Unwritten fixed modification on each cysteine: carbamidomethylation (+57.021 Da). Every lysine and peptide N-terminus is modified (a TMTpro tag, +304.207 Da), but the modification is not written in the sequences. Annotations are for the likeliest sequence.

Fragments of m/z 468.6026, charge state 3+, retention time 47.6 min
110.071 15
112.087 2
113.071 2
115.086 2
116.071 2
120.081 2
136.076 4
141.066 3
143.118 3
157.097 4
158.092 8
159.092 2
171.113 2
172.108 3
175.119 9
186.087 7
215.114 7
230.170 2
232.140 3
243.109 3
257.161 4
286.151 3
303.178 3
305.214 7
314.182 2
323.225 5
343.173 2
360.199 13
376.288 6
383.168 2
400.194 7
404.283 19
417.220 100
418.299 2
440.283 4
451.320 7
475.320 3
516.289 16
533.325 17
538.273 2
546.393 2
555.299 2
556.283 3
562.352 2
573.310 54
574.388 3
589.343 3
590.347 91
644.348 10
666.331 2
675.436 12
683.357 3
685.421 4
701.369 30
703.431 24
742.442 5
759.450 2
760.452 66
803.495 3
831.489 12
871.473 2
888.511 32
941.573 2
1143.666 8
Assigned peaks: {"y1": 175.12, "y2": 232.14, "y3": 303.18, "y4": 360.20, "y5": 417.22, "y6": 516.29, "y7": 573.31, "y8": 644.35, "y9": 701.37, "y11": 871.47, "b1": 404.28, "b2": 533.33, "b3": 590.35, "b4": 703.43, "b5": 760.45, "b6": 831.49, "b7": 888.51, "y1-NH3": 158.09, "y2-NH3": 215.11, "y3-NH3": 286.15, "y4-NH3": 343.17, "y5-NH3": 400.19, "y7-NH3": 556.28, "b4-H2O": 685.42, "b5-H2O": 742.44, "a1": 376.29, "a3": 562.35, "a4": 675.44, "a6": 803.50, "GL-CO internal": 143.12, "GV internal": 157.10, "GL internal": 171.11, "GAG internal": 186.09, "GGAG internal": 243.11, "immonium R-NH3": 112.09, "whole tag": 305.21}
Call: VEGLGAGVGGAGR (almost certain)
Modifications: only the fixed ones | Formula: C53[13C]7H103N17[15N]2O19 | Calculated monoisotopic mass: 1402.7853 Da | Bonds covered: 12 of 12 | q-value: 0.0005 | Precursor neutral mass: 1402.786 Da

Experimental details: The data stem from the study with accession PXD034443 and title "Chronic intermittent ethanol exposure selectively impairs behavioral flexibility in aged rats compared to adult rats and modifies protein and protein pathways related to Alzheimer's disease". The specimen is from Rattus norvegicus. Conditions of this sample: material: hippocampus; time: aged (70 weeks old at start); tmt mix: ethanol gavage and water gavage rats; fraction: 1. The proteins underwent trypsin digestion. Instrument: Q Exactive HF.